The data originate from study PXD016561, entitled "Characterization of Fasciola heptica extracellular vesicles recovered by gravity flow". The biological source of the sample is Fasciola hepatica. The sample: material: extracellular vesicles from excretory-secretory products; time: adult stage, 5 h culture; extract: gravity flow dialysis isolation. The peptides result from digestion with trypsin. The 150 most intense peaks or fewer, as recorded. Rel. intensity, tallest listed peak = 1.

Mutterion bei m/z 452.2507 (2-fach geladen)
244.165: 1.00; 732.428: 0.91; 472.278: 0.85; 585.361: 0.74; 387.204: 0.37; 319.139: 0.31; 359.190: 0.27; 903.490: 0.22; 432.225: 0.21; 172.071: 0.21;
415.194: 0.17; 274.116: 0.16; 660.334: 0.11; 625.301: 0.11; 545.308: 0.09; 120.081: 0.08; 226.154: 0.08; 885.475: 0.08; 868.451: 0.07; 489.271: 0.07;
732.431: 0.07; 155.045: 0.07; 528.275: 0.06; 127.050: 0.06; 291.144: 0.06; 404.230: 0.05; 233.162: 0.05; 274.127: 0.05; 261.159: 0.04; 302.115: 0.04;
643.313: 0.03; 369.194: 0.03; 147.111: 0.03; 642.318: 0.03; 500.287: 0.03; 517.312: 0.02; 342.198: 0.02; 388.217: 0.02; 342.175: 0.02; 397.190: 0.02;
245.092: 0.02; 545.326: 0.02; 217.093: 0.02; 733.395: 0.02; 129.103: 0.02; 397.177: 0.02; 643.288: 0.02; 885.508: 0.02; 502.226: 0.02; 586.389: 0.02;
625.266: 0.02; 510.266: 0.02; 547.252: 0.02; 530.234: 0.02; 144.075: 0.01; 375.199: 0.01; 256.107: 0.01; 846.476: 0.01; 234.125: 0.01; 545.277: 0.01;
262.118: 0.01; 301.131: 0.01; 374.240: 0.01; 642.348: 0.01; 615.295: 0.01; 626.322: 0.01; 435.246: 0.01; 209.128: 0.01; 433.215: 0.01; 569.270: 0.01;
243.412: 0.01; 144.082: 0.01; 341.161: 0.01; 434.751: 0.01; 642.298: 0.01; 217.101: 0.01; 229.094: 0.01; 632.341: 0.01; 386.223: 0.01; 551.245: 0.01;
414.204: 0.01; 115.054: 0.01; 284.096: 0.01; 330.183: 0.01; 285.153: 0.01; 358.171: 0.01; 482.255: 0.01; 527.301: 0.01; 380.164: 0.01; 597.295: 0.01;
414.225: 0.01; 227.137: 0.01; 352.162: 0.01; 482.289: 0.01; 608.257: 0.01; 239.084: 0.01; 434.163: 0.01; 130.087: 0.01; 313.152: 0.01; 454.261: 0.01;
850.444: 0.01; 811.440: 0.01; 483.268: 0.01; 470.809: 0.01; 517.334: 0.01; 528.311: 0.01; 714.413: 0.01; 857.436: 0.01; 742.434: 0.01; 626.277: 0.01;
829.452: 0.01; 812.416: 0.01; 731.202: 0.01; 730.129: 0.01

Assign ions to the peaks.
| m/z | ion |
|---|---|
| 120.08 | imm. F |
| 129.10 | y1-H2O |
| 130.09 | y1-NH3 |
| 144.08 | a2 |
| 147.11 | y1 |
| 155.05 | b2-NH3 |
| 172.07 | b2 |
| 226.15 | y2-H2O |
| 227.14 | y2-NH3 |
| 234.13 | int. NF-CO |
| 244.17 | y2 |
| 261.16 | int. FL |
| 262.12 | int. NF |
| 291.14 | a3 |
| 301.13 | b3-H2O |
| 302.12 | b3-NH3 |
| 319.14 | b3 |
| 359.19 | y3 |
| 375.20 | int. NFL |
| 404.23 | a4 |
| 415.19 | b4-NH3 |
| 432.23 | b4 |
| 454.26 | y4-H2O |
| 472.28 | y4 |
| 489.27 | int. FLID |
| 517.31 | a5 |
| 527.30 | b5-H2O |
| 528.28 | b5-NH3 |
| 545.31 | b5 |
| 585.36 | y5 |
| 632.34 | a6 |
| 642.32 | b6-H2O |
| 643.31 | b6-NH3 |
| 660.33 | b6 |
| 714.41 | y6-H2O |
| 732.43 | y6 |
| 829.45 | y7-NH3 |
| 846.48 | y7 |
| 903.49 | prec |

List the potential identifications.
- GNFLIDPK [very strong, 99%]

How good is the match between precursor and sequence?
Since the calculated m/z is 452.2504, the error works out to +0.8 ppm.

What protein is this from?
Thioredoxin peroxidase (P91883), residues 124 to 131 (not unique: other genes encoding it, 3).